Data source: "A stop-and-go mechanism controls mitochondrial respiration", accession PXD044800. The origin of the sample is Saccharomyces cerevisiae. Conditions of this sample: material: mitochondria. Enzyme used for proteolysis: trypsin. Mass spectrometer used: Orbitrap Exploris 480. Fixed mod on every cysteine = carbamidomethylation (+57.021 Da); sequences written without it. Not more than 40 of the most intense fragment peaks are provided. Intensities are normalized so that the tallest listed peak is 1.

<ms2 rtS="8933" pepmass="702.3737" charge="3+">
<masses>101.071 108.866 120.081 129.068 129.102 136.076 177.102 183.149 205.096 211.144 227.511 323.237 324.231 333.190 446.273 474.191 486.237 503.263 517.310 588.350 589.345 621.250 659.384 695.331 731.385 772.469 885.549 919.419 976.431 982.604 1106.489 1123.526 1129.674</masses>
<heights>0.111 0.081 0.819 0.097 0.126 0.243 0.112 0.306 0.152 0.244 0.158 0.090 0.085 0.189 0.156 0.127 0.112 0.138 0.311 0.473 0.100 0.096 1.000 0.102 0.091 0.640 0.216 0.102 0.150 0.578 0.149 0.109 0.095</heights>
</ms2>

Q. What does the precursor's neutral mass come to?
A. The calculation (m/z − 1.00728) × 3 returns 2104.099 Da.

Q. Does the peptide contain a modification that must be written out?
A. None to report.

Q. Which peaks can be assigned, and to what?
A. 659.384 = y7 | 120.081 = Imm-F | 772.469 = y8 | 982.604 = y10 | 588.350 = y6 | 517.310 = y5 | 183.149 = int. PL-CO | 211.144 = int. PL | 885.549 = y9 | 333.190 = y3 | 446.273 = y4 | 205.096 = b2 | 976.431 = b9 | 1106.489 = b10-NH3 | 503.263 = b5 | 177.102 = a2 | 486.237 = b5-NH3 | 101.071 = Imm-Q | 1129.674 = y11 | 324.231 = int. PLL

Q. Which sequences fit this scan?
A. GFANITDEQFPLLAAAITGR
Certainty: confident

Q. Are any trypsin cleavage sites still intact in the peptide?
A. Count: 0.

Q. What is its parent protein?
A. ABC1 family protein MCP2 (MCP2, Q06567), residues 409 to 428.

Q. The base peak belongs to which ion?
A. What appears at m/z 659.384 is y7, namely the last 7 residues (AAAITGR), charge 1+.